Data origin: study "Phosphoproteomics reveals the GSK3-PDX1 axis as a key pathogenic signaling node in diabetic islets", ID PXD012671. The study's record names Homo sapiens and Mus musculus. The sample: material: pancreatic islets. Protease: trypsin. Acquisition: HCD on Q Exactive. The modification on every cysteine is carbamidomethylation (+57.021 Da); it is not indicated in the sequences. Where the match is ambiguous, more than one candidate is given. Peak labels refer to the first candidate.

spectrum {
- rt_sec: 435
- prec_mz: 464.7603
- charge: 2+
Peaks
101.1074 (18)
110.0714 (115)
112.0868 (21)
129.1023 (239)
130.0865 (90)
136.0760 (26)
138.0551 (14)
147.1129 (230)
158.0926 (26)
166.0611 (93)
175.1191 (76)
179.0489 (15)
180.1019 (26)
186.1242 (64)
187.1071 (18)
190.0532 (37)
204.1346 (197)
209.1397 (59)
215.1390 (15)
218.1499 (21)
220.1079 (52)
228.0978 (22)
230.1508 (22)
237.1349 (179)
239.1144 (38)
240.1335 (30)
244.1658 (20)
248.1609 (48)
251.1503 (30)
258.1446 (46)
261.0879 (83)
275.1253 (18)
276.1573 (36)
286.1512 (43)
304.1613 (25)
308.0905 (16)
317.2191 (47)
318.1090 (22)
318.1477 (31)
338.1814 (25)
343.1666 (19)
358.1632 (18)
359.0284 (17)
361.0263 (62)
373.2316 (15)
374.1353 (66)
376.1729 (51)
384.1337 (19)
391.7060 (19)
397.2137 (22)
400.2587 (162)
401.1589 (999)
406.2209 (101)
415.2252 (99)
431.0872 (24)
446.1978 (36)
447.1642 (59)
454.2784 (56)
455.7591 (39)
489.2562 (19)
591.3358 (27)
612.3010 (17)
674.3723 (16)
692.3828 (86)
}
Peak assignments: y1 at 147.1129 | y2 at 204.1346 | y3 at 317.2191 | y4 at 454.2784 | y5 at 591.3358 | y6 at 692.3828 | y7(2+) at 415.2252 | b2 at 237.1349 | b3 at 338.1814 | b5 at 612.3010 | b7(2+) at 391.7060 | y1-H2O at 129.1023 | y1-NH3 at 130.0865 | y2-H2O at 186.1242 | y2-NH3 at 187.1071 | y6-H2O at 674.3723 | y7-H2O(2+) at 406.2209 | a2 at 209.1397 | parent-H2O(2+) at 455.7591 | internal HTH-H2O at 358.1632 | internal HTH at 376.1729 | internal THHL at 489.2562 | K immonium at 101.1074 | H immonium at 110.0714
What it could be:
* VHTHHLGK - high
Molecular formula: C41H65N15O10
Calculated mass: 927.5039 Da
Error: +2.3 ppm
Share of listed intensity explained: 43%
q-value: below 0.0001
Measured neutral mass: 927.506 Da
Order not shown by the fragments: none